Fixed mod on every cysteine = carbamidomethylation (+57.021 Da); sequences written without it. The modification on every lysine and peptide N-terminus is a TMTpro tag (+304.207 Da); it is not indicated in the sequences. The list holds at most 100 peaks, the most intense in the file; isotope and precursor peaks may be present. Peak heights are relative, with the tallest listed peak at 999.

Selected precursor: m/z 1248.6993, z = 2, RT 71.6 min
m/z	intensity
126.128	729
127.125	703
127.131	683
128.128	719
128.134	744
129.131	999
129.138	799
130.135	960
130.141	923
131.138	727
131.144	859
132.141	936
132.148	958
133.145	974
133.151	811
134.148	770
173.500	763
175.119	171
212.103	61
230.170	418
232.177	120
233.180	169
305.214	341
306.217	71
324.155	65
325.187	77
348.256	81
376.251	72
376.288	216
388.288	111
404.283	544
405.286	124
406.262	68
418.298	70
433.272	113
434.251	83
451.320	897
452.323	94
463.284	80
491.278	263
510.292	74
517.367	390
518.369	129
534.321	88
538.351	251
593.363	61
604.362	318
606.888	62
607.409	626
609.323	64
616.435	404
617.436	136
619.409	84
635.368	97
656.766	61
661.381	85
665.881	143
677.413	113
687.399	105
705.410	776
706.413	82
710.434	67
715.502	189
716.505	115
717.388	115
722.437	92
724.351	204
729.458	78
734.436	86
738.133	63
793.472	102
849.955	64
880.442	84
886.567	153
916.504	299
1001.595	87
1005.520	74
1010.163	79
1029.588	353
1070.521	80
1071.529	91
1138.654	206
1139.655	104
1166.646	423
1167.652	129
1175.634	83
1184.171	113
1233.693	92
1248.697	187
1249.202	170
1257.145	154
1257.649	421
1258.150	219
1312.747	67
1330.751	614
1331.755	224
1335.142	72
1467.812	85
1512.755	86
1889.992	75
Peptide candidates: {"GELTPNLHPPETIADGVK": "99%"}
PTMs: only the fixed ones; Mass error: -1.6 ppm; Explained intensity: 73%; Protein match: Serine racemase (Srr, Q76EQ0); Location: 224-241; Species: Rattus norvegicus; Measured neutral mass: 2495.384 Da
Identified fragments: 451.320: y1; 607.409: y3; 722.437: y4; 793.472: y5; 1233.693: y9; 1330.751: y10; 665.881: y10²⁺; 1467.812: y11; 491.278: b2; 604.362: b3; 705.410: b4; 916.504: b6; 1029.588: b7; 1166.646: b8; 1889.992: b15; 1312.747: y10-H2O; 687.399: b4-H2O; 463.284: a2; 677.413: a4; 1001.595: a7; 1138.654: a8; 1248.697: prec²⁺; 324.155: internal PPE; 325.187: internal PNL; 609.323: internal PPETIA; 305.214: cleaved tag; 126.128: reporter; 127.125: reporter; 127.131: reporter; 128.128: reporter; 128.134: reporter; 129.131: reporter; 129.138: reporter; 130.135: reporter; 130.141: reporter; 131.138: reporter; 131.144: reporter; 132.141: reporter; 132.148: reporter; 133.145: reporter; 133.151: reporter; 134.148: reporter; 306.217: cleaved tag iso1; 452.323: y1 iso1; 706.413: b4 iso1; 1139.655: a8 iso1; 1167.652: b8 iso1; 1249.202: prec²⁺ iso1; 1331.755: y10 iso1

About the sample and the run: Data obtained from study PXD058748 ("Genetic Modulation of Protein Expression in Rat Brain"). The sample is from Rattus norvegicus. Protease for the digest: trypsin. Instrument: Orbitrap Fusion, HCD.